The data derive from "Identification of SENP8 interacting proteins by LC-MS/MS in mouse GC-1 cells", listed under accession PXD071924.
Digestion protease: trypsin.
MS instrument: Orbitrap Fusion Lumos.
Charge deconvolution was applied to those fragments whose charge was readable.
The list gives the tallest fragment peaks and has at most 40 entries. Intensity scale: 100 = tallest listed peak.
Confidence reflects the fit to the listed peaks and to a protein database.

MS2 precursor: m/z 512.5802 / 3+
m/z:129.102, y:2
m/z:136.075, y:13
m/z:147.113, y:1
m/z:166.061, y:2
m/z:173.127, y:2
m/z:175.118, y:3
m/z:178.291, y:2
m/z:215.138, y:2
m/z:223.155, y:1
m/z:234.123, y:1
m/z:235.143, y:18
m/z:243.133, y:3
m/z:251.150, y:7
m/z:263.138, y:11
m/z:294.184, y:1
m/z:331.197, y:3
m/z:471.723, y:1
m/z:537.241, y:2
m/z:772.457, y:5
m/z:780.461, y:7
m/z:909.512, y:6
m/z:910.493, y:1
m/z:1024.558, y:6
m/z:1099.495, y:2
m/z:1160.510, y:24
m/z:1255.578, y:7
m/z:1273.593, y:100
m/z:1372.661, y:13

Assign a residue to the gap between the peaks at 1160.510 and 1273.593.
Subtraction gives 113.083, which matches the residue mass of leucine or isoleucine (L/I) (113.084).

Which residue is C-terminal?
Arginine, symbol R.

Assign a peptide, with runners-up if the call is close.
- YVLSMSEERHER (confidence 0.99)

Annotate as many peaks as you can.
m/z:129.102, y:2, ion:none
m/z:136.075, y:13, ion:Imm-Y
m/z:147.113, y:1, ion:none
m/z:166.061, y:2, ion:none
m/z:173.127, y:2, ion:none
m/z:175.118, y:3, ion:y1
m/z:178.291, y:2, ion:none
m/z:215.138, y:2, ion:none
m/z:223.155, y:1, ion:none
m/z:234.123, y:1, ion:none
m/z:235.143, y:18, ion:a2
m/z:243.133, y:3, ion:none
m/z:251.150, y:7, ion:none
m/z:263.138, y:11, ion:b2
m/z:294.184, y:1, ion:none
m/z:331.197, y:3, ion:none
m/z:471.723, y:1, ion:y7++
m/z:537.241, y:2, ion:y8++
m/z:772.457, y:5, ion:none
m/z:780.461, y:7, ion:none
m/z:909.512, y:6, ion:none
m/z:910.493, y:1, ion:none
m/z:1024.558, y:6, ion:none
m/z:1099.495, y:2, ion:none
m/z:1160.510, y:24, ion:y9
m/z:1255.578, y:7, ion:y10-H2O
m/z:1273.593, y:100, ion:y10
m/z:1372.661, y:13, ion:y11

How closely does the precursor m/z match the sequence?
-0.7 ppm, based on a calculated m/z of 512.5806.

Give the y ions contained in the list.
y1, y7, y8, y9, y10 and y11.

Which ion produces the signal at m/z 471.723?
That's y7++ at m/z 471.723, in other words the last 7 residues (SEERHER), charge 2+.

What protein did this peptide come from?
Probable ATP-dependent RNA helicase DDX41 (Ddx41, Q91VN6), residues 151 to 162.